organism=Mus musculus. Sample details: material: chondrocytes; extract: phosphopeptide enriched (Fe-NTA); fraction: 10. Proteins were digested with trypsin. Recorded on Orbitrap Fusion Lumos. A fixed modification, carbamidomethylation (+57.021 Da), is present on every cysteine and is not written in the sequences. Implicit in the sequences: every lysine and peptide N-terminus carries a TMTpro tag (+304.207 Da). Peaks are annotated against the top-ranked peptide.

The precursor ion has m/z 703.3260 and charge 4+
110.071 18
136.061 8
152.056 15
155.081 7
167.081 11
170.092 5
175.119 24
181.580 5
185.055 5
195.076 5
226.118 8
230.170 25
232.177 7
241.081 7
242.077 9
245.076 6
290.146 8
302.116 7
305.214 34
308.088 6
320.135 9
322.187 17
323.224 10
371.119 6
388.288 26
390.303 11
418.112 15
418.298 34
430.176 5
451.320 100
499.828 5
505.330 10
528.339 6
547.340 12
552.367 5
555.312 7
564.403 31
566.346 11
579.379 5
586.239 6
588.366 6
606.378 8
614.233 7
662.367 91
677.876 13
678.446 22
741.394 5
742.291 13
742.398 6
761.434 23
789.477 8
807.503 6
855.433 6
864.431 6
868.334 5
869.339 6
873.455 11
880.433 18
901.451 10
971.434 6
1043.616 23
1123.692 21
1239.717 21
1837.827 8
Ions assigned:
451.320 → y1 +K
566.346 → y2 +D
499.828 → y3++ +K
528.339 → y4++ +G
418.298 → b1 +I
547.340 → b2 +E
662.367 → b3 +D
761.434 → b4 +V
1239.717 → y6-H3PO4
677.876 → y7-H3PO4++
742.398 → y8-H3PO4++
864.431 → y10-H3PO4++
390.303 → a1
305.214 → intact tag
Potential peptides:
1) IEDVGS(+79.97)DEEDDS(+79.97)GKDK [very high, 99%]
Mods: phosphorylation on S6 and phosphorylation on S12
Bonds covered: 8 of 15
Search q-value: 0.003
Observed mass: 2809.275 Da
Order taken from the database: G5-S12